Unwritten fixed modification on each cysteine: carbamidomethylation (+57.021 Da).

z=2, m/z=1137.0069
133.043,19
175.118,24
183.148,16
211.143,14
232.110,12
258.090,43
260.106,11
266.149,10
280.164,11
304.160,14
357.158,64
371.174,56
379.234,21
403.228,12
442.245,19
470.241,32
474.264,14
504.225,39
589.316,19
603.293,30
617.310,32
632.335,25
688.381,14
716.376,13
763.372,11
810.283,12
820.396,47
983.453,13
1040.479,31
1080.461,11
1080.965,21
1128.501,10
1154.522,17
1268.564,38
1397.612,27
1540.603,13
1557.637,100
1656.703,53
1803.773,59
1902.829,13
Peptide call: LPCVFVCENNGYGMGTAVER (0.99)
Formula: C96H149N27O31S3
Explained intensity: 95%
Source protein: Pyruvate dehydrogenase E1 component subunit alpha (LOC116294308, A0A6P8HRK4)
Location: 219-238
Neutral mass: 2271.999 Da
Peak assignments:
m/z 175.118: y1
m/z 304.160: y2
m/z 403.228: y3
m/z 474.264: y4
m/z 632.335: y6
m/z 763.372: y7
m/z 820.396: y8
m/z 983.453: y9
m/z 1040.479: y10
m/z 1154.522: y11
m/z 1268.564: y12
m/z 1397.612: y13
m/z 1557.637: y14
m/z 1656.703: y15
m/z 1803.773: y16
m/z 1902.829: y17
m/z 1080.461: y19 2+
m/z 211.143: b2
m/z 371.174: b3
m/z 470.241: b4
m/z 617.310: b5
m/z 716.376: b6
m/z 1540.603: y14-NH3
m/z 183.148: a2
m/z 442.245: a4
m/z 589.316: a5
m/z 688.381: a6
m/z 1128.501: parent-NH3 2+
m/z 232.110: int CV-CO
m/z 258.090: int PC
m/z 260.106: int CV
m/z 357.158: int PCV
m/z 504.225: int PCVF
m/z 603.293: int PCVFV
m/z 133.043: imm(C(cam))
m/z 1080.965: y19 2+ isotope

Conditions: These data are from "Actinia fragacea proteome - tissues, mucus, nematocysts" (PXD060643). This one is from Actinia fragacea. Sample details: material: nematocysts; extract: SDT buffer protein extract, trypsin digest. Protein cleavage by trypsin. Instrument = Q Exactive HF.